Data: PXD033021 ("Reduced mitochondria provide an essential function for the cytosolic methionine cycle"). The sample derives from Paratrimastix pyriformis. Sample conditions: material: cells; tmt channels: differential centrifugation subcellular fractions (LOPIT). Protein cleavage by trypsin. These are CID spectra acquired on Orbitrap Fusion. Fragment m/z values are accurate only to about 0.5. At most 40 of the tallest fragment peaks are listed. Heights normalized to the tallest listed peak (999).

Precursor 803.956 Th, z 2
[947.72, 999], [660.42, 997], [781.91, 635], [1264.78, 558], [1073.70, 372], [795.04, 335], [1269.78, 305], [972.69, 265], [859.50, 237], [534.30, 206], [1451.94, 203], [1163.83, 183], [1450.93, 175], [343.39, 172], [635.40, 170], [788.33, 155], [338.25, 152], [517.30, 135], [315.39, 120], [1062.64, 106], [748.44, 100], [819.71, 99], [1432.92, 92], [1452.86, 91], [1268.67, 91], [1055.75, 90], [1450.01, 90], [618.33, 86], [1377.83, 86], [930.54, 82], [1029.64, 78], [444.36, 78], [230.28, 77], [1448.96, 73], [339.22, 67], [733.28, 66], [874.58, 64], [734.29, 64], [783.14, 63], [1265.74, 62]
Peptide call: [+229.1629]-ITTDQAITPYVR (secure, 98%)
Modified residues: a TMT 6/10/11-plex tag on the N-terminus | Calculated monoisotopic mass: 1605.8929 Da | Matched intensity: 71% | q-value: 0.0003 | Source protein: Adaptor protein complex 4 (AP-4) (PAPYR_5907, A0ABQ8UJF9) | Measured neutral mass: 1605.897 Da | Residues the ladder does not order: P9-V11
Marked peaks: a1 315.39 | b1 343.39 | b2 444.36 | y4-NH3 or a3 517.30 | y4 534.30 | y5-NH3 618.33 | y5 635.40 | b4 660.42 | y6 748.44 | b5 788.33 | precursor-H2O++ 795.04 | y7 819.71 | b6 859.50 | y8-NH3 930.54 | y8 947.72 | b7 972.69 | b8-H2O 1055.75 | y9 1062.64 | b8 1073.70 | y10 1163.83 | y11 1264.78 | y11 M+1 1265.74 | b11 1432.92